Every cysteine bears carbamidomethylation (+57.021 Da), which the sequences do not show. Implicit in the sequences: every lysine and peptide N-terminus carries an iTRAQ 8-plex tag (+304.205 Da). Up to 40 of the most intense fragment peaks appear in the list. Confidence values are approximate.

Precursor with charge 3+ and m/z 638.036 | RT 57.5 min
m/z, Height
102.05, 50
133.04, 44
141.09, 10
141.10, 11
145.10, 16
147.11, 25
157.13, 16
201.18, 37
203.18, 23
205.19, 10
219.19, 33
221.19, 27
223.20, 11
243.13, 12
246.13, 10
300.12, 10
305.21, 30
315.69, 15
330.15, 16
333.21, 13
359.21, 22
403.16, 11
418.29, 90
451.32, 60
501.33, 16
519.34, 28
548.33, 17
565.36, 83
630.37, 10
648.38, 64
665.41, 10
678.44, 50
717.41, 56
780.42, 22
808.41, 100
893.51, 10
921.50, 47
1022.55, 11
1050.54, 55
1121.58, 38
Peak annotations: {"immonium E": 102.05, "immonium C(cam)": 133.04, "internal LE": 243.13, "tag ion": 305.21, "internal ECL": 403.16, "b1": 418.29, "y1": 451.32, "b2-H2O": 501.33, "b2": 519.34, "y2-NH3": 548.33, "y2": 565.36, "b3-H2O": 630.37, "b3": 648.38, "y3": 678.44, "a4": 780.42, "b4": 808.41, "a5": 893.51, "b5": 921.50, "b6": 1050.54, "b7": 1121.58}
Call: LTECLEAILNK - 0.99
Modifications: only the fixed ones
Elemental formula: C70[13C]14H146N20[15N]2O25S
Bond coverage: 10 of 10
Residues whose order the peaks leave open: none

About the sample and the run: The sample was sourced from Capra hircus. The sample: strain: Anhui white goat; material: ovary; itraq mix: prepubertal and pubertal ovaries. Protease for the digest: trypsin. Instrument used: Q Exactive HF.